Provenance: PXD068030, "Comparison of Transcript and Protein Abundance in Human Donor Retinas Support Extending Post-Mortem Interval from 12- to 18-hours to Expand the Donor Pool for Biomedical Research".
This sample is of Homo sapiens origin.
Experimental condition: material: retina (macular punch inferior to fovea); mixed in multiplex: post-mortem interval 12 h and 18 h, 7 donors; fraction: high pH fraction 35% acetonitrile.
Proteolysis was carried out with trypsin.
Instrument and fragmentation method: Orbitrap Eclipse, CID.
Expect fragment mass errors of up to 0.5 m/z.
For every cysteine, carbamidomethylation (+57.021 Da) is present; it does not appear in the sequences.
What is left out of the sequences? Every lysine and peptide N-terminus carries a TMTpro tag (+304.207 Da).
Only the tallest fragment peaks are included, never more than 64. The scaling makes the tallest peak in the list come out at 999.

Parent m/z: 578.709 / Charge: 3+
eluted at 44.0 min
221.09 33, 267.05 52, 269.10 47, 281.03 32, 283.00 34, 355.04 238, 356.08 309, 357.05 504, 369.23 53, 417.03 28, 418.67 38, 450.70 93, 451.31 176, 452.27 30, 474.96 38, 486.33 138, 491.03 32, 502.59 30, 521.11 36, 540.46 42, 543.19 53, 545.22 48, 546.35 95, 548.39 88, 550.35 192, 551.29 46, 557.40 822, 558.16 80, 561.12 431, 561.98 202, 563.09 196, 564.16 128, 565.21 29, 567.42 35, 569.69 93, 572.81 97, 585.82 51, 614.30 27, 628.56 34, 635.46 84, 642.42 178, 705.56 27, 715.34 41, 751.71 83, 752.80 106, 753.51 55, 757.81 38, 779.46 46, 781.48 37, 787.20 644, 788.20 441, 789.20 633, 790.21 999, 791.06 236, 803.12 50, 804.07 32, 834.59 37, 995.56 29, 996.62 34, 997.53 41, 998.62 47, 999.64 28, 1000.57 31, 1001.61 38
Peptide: KYAQAIK
Assignment confidence: likely
Close rivals: n/a
Neutral mass: 1733.105 Da
Fragment matches: b2(2+) at 450.70; y1 at 451.31; y1+i at 452.27; b3(2+) at 486.33; y2-H2O at 546.35; b4(2+) at 550.35; p-H2O(3+) at 572.81; b5(2+) at 585.82; y3 at 635.46; b6(2+) at 642.42; y5 at 834.59; y6 at 997.53